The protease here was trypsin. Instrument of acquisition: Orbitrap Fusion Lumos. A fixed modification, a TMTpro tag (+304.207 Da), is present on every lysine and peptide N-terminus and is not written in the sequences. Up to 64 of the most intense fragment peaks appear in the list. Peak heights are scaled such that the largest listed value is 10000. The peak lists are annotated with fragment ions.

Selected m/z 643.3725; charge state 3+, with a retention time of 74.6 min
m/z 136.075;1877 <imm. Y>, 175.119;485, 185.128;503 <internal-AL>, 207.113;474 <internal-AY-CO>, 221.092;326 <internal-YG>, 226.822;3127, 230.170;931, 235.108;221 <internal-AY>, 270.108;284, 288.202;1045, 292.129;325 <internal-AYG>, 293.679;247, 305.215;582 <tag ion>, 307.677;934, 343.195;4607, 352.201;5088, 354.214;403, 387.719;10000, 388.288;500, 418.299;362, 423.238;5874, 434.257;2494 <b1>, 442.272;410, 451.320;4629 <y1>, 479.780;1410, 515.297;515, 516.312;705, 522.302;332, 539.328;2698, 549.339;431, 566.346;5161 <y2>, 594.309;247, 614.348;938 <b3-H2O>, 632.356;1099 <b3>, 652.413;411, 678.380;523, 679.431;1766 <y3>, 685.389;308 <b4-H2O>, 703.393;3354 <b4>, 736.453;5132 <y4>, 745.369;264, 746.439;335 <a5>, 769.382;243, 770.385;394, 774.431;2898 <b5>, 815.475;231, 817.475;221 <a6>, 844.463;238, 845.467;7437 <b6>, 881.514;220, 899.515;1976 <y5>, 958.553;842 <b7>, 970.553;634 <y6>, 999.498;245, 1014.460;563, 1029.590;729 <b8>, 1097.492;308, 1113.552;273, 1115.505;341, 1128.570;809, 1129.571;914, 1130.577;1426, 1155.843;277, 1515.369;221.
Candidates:
1. EPTAAALAYGLDK (prob. 99%)
PTMs: only the fixed ones; Calculated monoisotopic mass: 1927.0912 Da; Precursor mass error: +2.3 ppm; Matched intensity: 48%; Bonds covered: 11 of 12; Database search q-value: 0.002; Residues the ladder does not order: P2-T3